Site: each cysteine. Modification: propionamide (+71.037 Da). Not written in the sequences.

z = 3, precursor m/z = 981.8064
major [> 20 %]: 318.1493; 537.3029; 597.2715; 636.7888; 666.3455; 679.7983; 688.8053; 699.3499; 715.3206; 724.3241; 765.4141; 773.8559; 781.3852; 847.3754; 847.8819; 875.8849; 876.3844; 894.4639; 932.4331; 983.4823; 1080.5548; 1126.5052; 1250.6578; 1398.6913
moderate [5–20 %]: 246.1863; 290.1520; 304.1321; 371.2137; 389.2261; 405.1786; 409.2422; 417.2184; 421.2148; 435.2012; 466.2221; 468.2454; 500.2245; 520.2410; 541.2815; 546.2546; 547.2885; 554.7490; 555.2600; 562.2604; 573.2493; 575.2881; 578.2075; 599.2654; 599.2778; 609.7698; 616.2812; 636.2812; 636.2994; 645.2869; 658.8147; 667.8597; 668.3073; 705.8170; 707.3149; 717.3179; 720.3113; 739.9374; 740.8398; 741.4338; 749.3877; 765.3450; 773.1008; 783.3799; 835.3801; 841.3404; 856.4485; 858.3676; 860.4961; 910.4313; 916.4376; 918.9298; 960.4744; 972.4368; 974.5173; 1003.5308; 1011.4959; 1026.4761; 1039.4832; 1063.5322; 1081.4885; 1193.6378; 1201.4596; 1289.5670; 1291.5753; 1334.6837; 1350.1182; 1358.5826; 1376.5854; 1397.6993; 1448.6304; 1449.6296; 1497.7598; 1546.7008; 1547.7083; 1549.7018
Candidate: MPDGPVALEESYSAVM(+15.99)GIVSEVEQYVK
Probability: 0.80
Close rivals: PMDGPVALEESYSAVM(+15.99)GIVSEVEQYVK (0.20)
Precursor neutral mass: 2942.397 Da
What each peak is for the leading candidate: y3 409.2422, y4 537.3029, y5 666.3455, y6 765.4141, y7 894.4639, y9 1080.5548, y10 1193.6378, y11 1250.6578, y12 1397.6993, y12^2+ 699.3499, b6 597.2715, b7 668.3073, b8 781.3852, b9 910.4313, b10 1039.4832, b11 1126.5052, b12 1289.5670, b13 1376.5854, b15 1546.7008, y9-NH3 1063.5322, b13-H2O 1358.5826, precursor-CH4SO^3+ 960.4744, int VM(+15.99)G 304.1321, int AVM(+15.99) 318.1493, int SAVM(+15.99) 405.1786, int VM(+15.99)GI 417.2184, int VEQY 520.2410, b15 isotope 1547.7083

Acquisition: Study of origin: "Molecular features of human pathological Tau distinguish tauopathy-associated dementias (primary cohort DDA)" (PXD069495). Origin (species): Homo sapiens. Digested with trypsin. The data come from timsTOF Pro.